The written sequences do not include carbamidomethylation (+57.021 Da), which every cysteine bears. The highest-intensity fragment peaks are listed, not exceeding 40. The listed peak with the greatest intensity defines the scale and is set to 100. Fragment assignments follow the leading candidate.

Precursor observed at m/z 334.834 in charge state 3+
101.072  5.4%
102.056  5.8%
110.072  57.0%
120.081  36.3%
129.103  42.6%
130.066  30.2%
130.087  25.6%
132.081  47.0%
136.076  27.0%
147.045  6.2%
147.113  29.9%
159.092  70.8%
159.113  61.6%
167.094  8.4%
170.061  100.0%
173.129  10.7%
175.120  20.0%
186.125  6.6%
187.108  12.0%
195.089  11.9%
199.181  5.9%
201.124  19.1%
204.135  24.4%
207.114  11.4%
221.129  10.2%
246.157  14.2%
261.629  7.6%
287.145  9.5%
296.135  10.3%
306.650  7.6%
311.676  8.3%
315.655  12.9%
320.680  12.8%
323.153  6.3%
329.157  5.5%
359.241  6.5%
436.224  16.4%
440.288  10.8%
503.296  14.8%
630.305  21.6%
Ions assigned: 110.072 (H immonium), 129.103 (y(1)-H2O), 130.087 (y(1)-NH3), 147.113 (y(1)), 159.092 (W immonium), 186.125 (y(2)-H2O), 187.108 (y(2)-NH3), 204.135 (y(2)), 287.145 (y(5)^2), 296.135 (internal-GHT), 306.650 (y(6)-H2O^2), 315.655 (y(6)^2), 329.157 (prec-NH3^3), 436.224 (y(4)), 630.305 (y(6))
ID: WSVGHTMGK [99%]
Molecular formula: C44H67N13O12S | Theoretical neutral mass: 1001.4753 Da

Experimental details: Sample source (organism): Homo sapiens. The sample: material: cell line; strain: IGROV1. The protease here was trypsin. Fragmented using HCD.